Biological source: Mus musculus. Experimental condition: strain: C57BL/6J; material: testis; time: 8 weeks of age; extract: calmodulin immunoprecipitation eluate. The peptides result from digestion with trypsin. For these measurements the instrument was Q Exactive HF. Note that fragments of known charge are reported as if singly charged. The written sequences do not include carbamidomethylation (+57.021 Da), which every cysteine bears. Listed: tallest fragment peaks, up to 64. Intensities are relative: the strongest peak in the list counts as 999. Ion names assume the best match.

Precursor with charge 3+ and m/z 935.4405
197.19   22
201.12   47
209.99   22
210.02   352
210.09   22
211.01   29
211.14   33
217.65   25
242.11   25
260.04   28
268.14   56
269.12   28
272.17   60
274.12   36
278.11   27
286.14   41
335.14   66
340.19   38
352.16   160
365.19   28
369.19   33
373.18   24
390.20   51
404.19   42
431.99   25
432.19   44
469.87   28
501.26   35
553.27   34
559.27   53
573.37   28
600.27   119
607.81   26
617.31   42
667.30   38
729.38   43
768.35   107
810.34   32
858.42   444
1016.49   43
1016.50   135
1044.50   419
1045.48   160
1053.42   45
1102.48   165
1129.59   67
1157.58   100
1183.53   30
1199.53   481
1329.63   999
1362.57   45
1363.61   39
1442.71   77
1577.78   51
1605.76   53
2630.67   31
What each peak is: 1329.63 [b12], 1199.53 [y11], 858.42 [b8], 1044.50 [b9], 1102.48 [y10], 1016.50 [a9], 600.27 [y11++], 768.35 [y6], 1157.58 [b10], 1442.71 [b13], 1129.59 [a10], 335.14 [GGGY internal], 268.14 [b2], 1605.76 [b14], 559.27 [b5], 1577.78 [a14], 390.20 [y3], 432.19 [PGGGY internal], 729.38 [b7], 286.14 [IGD internal], 667.30 [y5], 553.27 [y4], 1183.53 [y21-NH3++], 365.19 [b3], 269.12 [PGGG internal], 278.11 [NY internal], 607.81 [b11++], 373.18 [y3-NH3]
First choice: [-17.0265]-QRPGHGLEWIGDIYPGGGYTNYNEK [secure, 99%]
Calculated monoisotopic mass: 2803.2990 Da | Mass error: +0.2 ppm | Share of listed intensity explained: 71% | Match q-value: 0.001 | Stretches of unproven order: Q1-R2, G4-H5, G6-L7, G16-Y19, N23-K25